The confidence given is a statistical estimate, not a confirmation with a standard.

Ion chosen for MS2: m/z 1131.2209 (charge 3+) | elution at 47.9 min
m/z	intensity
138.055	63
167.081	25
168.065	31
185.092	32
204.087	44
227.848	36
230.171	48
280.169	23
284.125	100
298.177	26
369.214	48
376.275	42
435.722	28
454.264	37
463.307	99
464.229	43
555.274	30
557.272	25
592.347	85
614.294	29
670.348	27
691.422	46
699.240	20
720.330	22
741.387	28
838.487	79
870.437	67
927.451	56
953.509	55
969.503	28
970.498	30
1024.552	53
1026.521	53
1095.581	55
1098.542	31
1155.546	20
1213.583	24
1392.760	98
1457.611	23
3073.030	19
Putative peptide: [TMT6plex]-SHCIAEVENDEM[Oxidation]PADLPSLAADFVESK[TMT6plex]
Probability correct: 85%
Other possibilities: [TMT6plex]-SHCIAEVENDEMP[Oxidation]ADLPSLAADFVESK[TMT6plex] (10%)
The site of the modification is ambiguous.
Mods: a TMT 6/10/11-plex tag on the N-terminus, oxidation on M12 and a TMT 6/10/11-plex tag on K27
Elemental formula: C140[13C]8H233N33[15N]2O51S2
Calculated monoisotopic mass: 3390.6365 Da
Precursor mass error: +1.3 ppm
Matched intensity: 70%
Source protein: Albumin (ALB, P02768)
Residues: 311-337
Fragment ions (first sequence): 376.275 y1, 463.307 y2, 592.347 y3, 691.422 y4, 838.487 y5, 953.509 y6, 1024.552 y7, 1095.581 y8, 1392.760 y11, 454.264 b2, 557.272 b3, 670.348 b4, 741.387 b5, 870.437 b6, 435.722 b6^2, 969.503 b7, 1098.542 b8, 720.330 b11-17^2, 167.081 int. PS-18, 185.092 int. PS, 284.125 int. PAD, 298.177 int. LPS, 369.214 int. PSLA, 555.274 int. PSLAAD, 230.171 tag ion

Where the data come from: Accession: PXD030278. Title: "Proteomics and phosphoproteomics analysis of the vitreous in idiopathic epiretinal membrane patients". Species: Homo sapiens. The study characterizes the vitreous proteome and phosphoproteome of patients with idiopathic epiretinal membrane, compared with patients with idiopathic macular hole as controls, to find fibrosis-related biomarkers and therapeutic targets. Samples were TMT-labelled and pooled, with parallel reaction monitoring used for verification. Peptides were produced with trypsin as the protease. Fragmentation by HCD; spectra measured on Orbitrap Exploris 480.